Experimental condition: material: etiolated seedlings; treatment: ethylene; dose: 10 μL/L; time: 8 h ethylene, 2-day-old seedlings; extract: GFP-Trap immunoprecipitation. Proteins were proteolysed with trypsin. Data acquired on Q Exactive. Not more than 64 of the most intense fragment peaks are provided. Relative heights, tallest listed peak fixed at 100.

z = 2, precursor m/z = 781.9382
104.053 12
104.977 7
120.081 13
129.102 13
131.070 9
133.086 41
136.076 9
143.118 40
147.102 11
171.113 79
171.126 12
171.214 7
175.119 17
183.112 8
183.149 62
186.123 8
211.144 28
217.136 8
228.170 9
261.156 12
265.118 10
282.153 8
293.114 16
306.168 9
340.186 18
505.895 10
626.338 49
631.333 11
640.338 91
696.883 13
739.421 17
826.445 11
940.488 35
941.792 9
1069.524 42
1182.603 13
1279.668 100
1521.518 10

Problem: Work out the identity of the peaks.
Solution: 143.12 [a2+], 171.11 [b2+], 175.12 [y1+], 183.15 [int LP-CO], 211.14 [int LP], 340.19 [int PLE], 626.34 [y6+], 631.33 [y12-H2O++], 640.34 [y12++], 696.88 [y13++], 739.42 [y7+], 826.45 [y8+], 940.49 [y9+], 1069.52 [y10+], 1182.60 [y11+], 1279.67 [y12+]

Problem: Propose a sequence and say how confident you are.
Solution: AVLPLENSLGGSIHR
Match confidence: 0.99

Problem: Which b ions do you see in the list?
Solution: b2.